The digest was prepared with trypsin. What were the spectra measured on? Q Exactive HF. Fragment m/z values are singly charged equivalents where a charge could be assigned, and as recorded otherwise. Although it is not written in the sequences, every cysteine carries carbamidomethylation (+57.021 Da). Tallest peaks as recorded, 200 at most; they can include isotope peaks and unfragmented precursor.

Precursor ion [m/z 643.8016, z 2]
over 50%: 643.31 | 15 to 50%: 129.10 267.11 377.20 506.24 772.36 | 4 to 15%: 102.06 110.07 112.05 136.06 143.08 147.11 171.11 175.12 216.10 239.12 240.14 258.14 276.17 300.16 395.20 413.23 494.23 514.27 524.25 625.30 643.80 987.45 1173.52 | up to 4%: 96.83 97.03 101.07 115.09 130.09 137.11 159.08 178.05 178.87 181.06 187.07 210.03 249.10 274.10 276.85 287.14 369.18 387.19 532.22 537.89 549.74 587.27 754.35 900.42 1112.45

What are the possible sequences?
LGESQEETHTR
Conf.: 99%
Other possibilities: none found

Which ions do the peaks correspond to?
175.12 = y1 +R; 276.17 = y2 +T; 413.23 = y3 +H; 514.27 = y4 +T; 772.36 = y6 +EE; 900.42 = y7 +Q; 987.45 = y8 +S; 494.23 = y8++; 1173.52 = y10 +GE; 587.27 = y10++; 171.11 = b2 +LG; 300.16 = b3 +E; 387.19 = b4 +S; 625.30 = y5-H2O; 754.35 = y6-H2O; 549.74 = y9-H2O++; 369.18 = b4-H2O; 274.10 = internal GES; 101.07 = Imm-Q; 102.06 = Imm-E; 110.07 = Imm-H

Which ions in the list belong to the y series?
y1, y2, y3, y4, y6, y7, y8 and y10.

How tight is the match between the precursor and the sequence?
Calculation gives m/z 643.8022, hence an error of -0.9 ppm.

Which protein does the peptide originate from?
Probable di- and tripeptidase DUG2 (DUG2, P38149, Saccharomyces cerevisiae), residues 60 to 70.